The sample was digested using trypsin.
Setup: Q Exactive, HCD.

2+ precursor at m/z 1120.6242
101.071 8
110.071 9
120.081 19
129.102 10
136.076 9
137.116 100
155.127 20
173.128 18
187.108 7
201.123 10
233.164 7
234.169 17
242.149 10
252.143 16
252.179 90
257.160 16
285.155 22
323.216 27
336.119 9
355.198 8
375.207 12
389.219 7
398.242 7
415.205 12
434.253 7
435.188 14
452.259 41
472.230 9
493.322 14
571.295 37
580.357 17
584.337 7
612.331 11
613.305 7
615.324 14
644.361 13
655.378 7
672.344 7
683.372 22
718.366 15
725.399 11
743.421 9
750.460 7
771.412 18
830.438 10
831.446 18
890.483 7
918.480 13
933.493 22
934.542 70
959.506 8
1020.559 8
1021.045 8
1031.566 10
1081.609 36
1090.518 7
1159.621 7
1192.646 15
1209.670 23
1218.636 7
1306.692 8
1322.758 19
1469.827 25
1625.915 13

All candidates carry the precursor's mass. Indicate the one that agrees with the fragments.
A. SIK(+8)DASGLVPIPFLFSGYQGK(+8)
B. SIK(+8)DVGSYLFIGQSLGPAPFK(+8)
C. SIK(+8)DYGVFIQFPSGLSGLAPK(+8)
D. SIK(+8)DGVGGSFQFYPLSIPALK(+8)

Which one? C, SIK(+8)DYGVFIQFPSGLSGLAPK(+8).

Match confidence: highly likely, 90%
Fragment assignments:
155.127	y_1
252.179	y_2
323.216	y_3
493.322	y_5
580.357	y_6
750.460	y_8
934.542	y_10
1081.609	y_11
1209.670	y_12
1322.758	y_13
1469.827	y_14
1625.915	y_16
1020.559	y_19++
201.123	b_2
452.259	b_4
615.324	b_5
672.344	b_6
771.412	b_7
918.480	b_8
1031.566	b_9
1159.621	b_10
1306.692	b_11
959.506	b_18++
137.116	y_1-H2O
234.169	y_2-H2O
1192.646	y_12-NH3
434.253	b_4-H2O
173.128	a_2
743.421	a_7
890.483	a_8
242.149	int(IQ)
252.143	int(K(+8)D)
336.119	int(DYG)
355.198	int(PSGL)
389.219	int(FIQ)
415.205	int(K(+8)DY)
435.188	int(DYGV)
472.230	int(K(+8)DYG)
101.071	immonium Q
120.081	immonium F
136.076	immonium Y